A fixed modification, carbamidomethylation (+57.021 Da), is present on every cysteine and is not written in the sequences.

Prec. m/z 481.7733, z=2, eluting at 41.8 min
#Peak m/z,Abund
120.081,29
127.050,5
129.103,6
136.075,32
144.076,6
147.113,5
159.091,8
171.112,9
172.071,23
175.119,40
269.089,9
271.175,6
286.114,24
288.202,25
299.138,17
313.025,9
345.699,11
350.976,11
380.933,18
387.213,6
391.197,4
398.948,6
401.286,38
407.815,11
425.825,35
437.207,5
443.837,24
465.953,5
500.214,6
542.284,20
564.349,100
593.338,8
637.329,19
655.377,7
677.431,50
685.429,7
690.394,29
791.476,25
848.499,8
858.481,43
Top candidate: NGNIYILR
Certainty: very likely, 85%
Runners-up: NGNIYLIR (long shot, 10%)
These differ only by I and L, which have the same mass.
Modified residues: none
Precursor error: -2.6 ppm
Intensity explained: 52%
Neutral mass: 961.532 Da
Order taken from the database: none
Fragment assignments, assuming the first:
* 136.075 = imm(Y)
* 144.076 = a2
* 172.071 = b2
* 175.119 = y1
* 269.089 = b3-NH3
* 271.175 = y2-NH3
* 286.114 = b3
* 288.202 = y2
* 391.197 = int(NIY)
* 401.286 = y3
* 564.349 = y4
* 677.431 = y5
* 791.476 = y6
* 848.499 = y7

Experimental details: Taxon: Homo sapiens. Protease used: trypsin. Ions fragmented via HCD.